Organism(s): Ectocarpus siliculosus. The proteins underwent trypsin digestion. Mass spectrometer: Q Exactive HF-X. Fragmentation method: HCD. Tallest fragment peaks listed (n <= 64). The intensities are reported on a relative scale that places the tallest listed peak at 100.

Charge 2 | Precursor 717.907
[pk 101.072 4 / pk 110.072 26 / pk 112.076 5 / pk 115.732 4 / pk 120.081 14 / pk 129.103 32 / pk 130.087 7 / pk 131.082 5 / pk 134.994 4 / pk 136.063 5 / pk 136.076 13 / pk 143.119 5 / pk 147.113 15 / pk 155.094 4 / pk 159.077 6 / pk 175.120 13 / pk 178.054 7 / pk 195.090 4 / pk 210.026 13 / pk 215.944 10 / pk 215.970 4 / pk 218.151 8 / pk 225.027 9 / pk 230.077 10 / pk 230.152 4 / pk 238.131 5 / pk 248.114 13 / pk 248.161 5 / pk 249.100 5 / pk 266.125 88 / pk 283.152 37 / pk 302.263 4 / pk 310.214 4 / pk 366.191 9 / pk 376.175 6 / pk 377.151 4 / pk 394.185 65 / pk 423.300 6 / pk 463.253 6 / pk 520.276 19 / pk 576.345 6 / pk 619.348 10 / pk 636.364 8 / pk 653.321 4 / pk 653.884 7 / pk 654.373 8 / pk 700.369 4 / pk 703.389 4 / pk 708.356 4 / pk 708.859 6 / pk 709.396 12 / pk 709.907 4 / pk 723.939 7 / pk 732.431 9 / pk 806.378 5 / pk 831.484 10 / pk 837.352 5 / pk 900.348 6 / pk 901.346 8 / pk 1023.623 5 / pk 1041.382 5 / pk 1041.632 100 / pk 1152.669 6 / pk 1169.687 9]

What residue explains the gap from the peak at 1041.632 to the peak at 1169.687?
The distance between the peaks is 128.055, which fits the residue mass of glutamine (Q), 128.059.

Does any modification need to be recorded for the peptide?
No reportable modification.

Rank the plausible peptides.
AGHQPIVLVGGGTTK [0.99]

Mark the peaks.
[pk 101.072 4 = a2 / pk 110.072 26 = Imm-H / pk 112.076 5 = none / pk 115.732 4 = none / pk 120.081 14 = none / pk 129.103 32 = y1-H2O / pk 130.087 7 = y1-NH3 / pk 131.082 5 = int(GT-CO) / pk 134.994 4 = none / pk 136.063 5 = none / pk 136.076 13 = none / pk 143.119 5 = none / pk 147.113 15 = y1 / pk 155.094 4 = none / pk 159.077 6 = int(GT) / pk 175.120 13 = none / pk 178.054 7 = none / pk 195.090 4 = int(GH) / pk 210.026 13 = none / pk 215.944 10 = none / pk 215.970 4 = none / pk 218.151 8 = none / pk 225.027 9 = none / pk 230.077 10 = none / pk 230.152 4 = y2-H2O / pk 238.131 5 = a3 / pk 248.114 13 = b3-H2O / pk 248.161 5 = y2 / pk 249.100 5 = none / pk 266.125 88 = b3 / pk 283.152 37 = none / pk 302.263 4 = none / pk 310.214 4 = int(PIV) / pk 366.191 9 = a4 / pk 376.175 6 = b4-H2O / pk 377.151 4 = b4-NH3 / pk 394.185 65 = b4 / pk 423.300 6 = int(PIVL) / pk 463.253 6 = y5 / pk 520.276 19 = y6 / pk 576.345 6 = y12-H2O^2 / pk 619.348 10 = y7 / pk 636.364 8 = none / pk 653.321 4 = none / pk 653.884 7 = y13^2 / pk 654.373 8 = none / pk 700.369 4 = none / pk 703.389 4 = b7 / pk 708.356 4 = none / pk 708.859 6 = none / pk 709.396 12 = precursor-NH3^2 / pk 709.907 4 = none / pk 723.939 7 = none / pk 732.431 9 = y8 / pk 806.378 5 = none / pk 831.484 10 = y9 / pk 837.352 5 = none / pk 900.348 6 = none / pk 901.346 8 = none / pk 1023.623 5 = y11-H2O / pk 1041.382 5 = none / pk 1041.632 100 = y11 / pk 1152.669 6 = y12-NH3 / pk 1169.687 9 = y12]

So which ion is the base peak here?
The ion y11 gives the peak at m/z 1041.632; it corresponds to the last 11 residues (PIVLVGGGTTK), charge 1+.

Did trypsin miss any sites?
None.

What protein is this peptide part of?
Tyrosine--tRNA ligase (Esi_0053_0006, D8LPN5), residues 171 to 185.

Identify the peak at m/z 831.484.
The m/z 831.484 peak is y9, meaning the last 9 residues (VLVGGGTTK), charge 1+.